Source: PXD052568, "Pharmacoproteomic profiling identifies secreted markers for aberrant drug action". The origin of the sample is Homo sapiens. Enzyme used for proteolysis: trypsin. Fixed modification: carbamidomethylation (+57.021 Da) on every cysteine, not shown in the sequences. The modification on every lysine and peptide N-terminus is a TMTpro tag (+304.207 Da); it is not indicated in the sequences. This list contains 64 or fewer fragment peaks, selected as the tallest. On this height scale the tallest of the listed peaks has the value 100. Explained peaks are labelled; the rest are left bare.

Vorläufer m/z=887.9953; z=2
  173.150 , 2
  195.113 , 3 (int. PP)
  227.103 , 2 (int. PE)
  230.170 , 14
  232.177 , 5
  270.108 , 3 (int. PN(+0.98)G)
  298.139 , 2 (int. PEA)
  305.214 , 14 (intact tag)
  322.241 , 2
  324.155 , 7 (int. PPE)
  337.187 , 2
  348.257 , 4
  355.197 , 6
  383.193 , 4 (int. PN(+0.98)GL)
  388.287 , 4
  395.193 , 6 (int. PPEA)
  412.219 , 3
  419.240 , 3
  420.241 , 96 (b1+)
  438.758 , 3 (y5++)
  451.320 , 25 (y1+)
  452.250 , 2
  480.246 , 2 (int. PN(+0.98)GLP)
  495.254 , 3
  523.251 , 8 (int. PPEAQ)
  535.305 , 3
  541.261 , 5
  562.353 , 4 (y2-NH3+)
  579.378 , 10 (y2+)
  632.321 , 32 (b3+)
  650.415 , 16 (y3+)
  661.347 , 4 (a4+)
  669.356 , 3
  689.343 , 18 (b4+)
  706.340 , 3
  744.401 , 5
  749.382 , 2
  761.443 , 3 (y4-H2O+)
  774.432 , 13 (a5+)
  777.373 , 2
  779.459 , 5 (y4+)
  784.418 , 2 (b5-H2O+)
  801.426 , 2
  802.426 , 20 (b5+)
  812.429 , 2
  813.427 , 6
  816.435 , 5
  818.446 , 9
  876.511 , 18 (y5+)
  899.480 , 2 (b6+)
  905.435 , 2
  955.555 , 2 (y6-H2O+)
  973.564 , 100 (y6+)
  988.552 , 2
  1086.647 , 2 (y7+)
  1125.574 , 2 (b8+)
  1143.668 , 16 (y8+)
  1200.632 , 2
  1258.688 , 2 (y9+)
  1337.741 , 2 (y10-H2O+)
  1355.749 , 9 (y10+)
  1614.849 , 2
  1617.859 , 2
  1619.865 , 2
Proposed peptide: DPN(+0.98)GLPPEAQK - almost certain, 99%
PTMs: deamidation on N3 | Chemical formula: C66[13C]14H129N15[15N]4O25 | Calculated mass: 1773.9758 Da | Precursor error: +0.1 ppm | Explained intensity: 81% | Backbone bonds with an ion: 10 of 10 | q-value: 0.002 | Protein: Retinol-binding protein 4 (RBP4, P02753) | Position in protein: 158-168 | Taxon: Homo sapiens | Precursor neutral mass: 1773.976 Da | Order taken from the database: none